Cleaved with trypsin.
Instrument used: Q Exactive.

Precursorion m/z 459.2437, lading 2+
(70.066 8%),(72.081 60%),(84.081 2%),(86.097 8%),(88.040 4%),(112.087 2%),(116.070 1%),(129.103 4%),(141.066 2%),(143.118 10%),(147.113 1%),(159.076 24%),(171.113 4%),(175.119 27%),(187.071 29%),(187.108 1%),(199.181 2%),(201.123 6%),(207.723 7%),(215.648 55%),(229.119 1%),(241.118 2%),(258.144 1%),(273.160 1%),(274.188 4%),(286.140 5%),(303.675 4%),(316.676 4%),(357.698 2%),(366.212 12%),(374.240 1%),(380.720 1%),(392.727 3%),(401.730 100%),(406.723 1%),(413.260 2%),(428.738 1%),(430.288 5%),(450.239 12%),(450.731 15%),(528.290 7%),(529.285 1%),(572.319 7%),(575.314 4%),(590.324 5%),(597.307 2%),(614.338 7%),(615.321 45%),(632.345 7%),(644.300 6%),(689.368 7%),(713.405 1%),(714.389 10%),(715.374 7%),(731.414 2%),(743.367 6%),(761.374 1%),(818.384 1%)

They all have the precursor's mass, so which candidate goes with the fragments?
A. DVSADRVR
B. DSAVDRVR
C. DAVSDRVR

DAVSDRVR, labeled C. Matched b and y ions per candidate: 7 for A, 7 for B and 13 for C.

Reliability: 99%
What each peak is:
* 401.730 = y7^2
* 72.081 = imm. V
* 615.321 = y5-NH3
* 187.071 = b2
* 175.119 = y1
* 159.076 = a2
* 450.731 = parent-NH3^2
* 450.239 = parent-H2O^2
* 366.212 = y6^2
* 714.389 = y6-NH3
* 143.118 = int(AV-CO)
* 528.290 = y4-NH3
* 632.345 = y5
* 715.374 = a7
* 614.338 = y5-H2O
* 644.300 = b6
* 743.367 = b7
* 286.140 = b3
* 430.288 = y3
* 316.676 = y5^2
* 274.188 = y2
* 171.113 = int(AV)
* 88.040 = a1
* 392.727 = y7-H2O^2
* 413.260 = y3-NH3
* 112.087 = imm. R-NH3
* 731.414 = y6
* 357.698 = y6-NH3^2
* 713.405 = y6-H2O
* 258.144 = a3
* 187.108 = int(VS)
* 273.160 = y4^2